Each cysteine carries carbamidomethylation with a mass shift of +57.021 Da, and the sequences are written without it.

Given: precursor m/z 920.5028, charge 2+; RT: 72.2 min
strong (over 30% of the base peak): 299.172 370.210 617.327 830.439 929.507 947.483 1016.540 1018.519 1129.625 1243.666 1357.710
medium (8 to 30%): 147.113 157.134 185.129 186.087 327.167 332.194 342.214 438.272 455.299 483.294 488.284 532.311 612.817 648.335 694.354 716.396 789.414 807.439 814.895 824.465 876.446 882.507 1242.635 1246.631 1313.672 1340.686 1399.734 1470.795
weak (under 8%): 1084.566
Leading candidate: ALNALNNLSVNVENQVK
Confidence: very high
Could also be: none
Modified residues: none
Molecular formula: C78H134N24O27
Monoisotopic mass: 1838.9850 Da
Matched intensity: 74%
Bond coverage: 13 of 16
Measured neutral mass: 1838.991 Da
Residues the ladder does not order: A1-L2, N14-V16
Fragment matches: {"147.113": "y1", "157.134": "a2", "185.129": "b2", "186.087": "NA internal", "299.172": "b3", "342.214": "a4", "370.210": "b4", "455.299": "a5", "483.294": "b5", "488.284": "y4", "617.327": "y5", "694.354": "b7-NH3", "716.396": "y6", "807.439": "b8-NH3", "824.465": "b8", "830.439": "y7", "929.507": "y8", "1016.540": "y9", "1129.625": "y10", "1243.666": "y11", "1340.686": "y12-NH3", "1357.710": "y12", "1470.795": "y13"}
Probable co-eluting peptide: KGLQVDLQSDGTAAEDIAASEQSLGQK/3 at m/z 920.46, with y3 332.194, y5 532.311, y7 789.414, y8 876.446, b8 882.507, y9 947.483, y10 1018.519, b10 1084.566, b12 1242.635, y12 1246.631, b13 1313.672

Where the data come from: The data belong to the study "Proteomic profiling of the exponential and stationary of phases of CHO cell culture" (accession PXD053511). This one is from Cricetulus griseus. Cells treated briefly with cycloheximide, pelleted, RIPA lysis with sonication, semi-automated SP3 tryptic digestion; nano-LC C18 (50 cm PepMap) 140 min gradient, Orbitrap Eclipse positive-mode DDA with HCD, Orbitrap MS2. Sample conditions: strain: CHO-K1GS (non-antibody producing); material: cell pellet; medium: CD FortiCHO with 4 mM L-glutamine; treatment: cycloheximide before harvest; dose: 100 µg/ml for 5 min; time: 96 h (exponential phase). Digestion of the proteins employed trypsin. Note that the data were acquired on Orbitrap Eclipse with HCD fragmentation.